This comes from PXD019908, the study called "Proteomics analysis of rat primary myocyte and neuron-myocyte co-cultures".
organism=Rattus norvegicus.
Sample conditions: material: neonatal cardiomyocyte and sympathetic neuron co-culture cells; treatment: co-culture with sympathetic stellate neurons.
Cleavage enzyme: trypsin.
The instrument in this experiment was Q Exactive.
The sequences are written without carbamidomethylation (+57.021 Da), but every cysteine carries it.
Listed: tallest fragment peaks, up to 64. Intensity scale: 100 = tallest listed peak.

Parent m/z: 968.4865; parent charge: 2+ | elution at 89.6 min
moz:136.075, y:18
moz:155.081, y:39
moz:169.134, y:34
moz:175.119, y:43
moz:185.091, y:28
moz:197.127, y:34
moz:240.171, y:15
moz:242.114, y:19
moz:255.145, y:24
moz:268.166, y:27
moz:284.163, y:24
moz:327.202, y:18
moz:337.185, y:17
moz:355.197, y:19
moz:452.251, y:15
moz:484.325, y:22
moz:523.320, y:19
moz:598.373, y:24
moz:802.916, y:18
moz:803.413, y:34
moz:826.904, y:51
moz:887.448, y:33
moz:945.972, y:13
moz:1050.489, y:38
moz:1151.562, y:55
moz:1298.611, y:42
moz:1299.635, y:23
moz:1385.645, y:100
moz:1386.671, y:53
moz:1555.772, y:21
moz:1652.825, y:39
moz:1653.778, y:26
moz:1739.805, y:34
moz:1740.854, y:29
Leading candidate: VPSPGISFTYCENPVLR
How sure: 0.99
Not ruled out: nothing close
Mods: only the fixed ones; Formula: C87H134N22O26S; Calculated mass: 1934.9560 Da; Precursor mass error: +1.2 ppm; Intensity explained: 69%; Backbone bonds with an ion: 11 of 16; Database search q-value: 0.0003; Source protein: Plexin-B2 (Plxnb2, A6K7K6); Residues: 973-989; Taxon: Rattus norvegicus; Order taken from the database: V1-P2, G5-I6, C11-E12, P14-L16
Ion assignments: 175.12 = y1 +R; 484.33 = y4 +PVL; 598.37 = y5 +N; 887.45 = y7 +CE; 1050.49 = y8 +Y; 1151.56 = y9 +T; 1298.61 = y10 +F; 1385.65 = y11 +S; 1555.77 = y13 +GI; 1652.83 = y14 +P; 826.90 = y14^2; 197.13 = b2 +VP; 284.16 = b3 +S; 169.13 = a2; 155.08 = int(PG); 185.09 = int(PS); 242.11 = int(SPG); 268.17 = int(PGI); 355.20 = int(SPGI); 452.25 = int(PSPGI); 136.08 = imm(Y)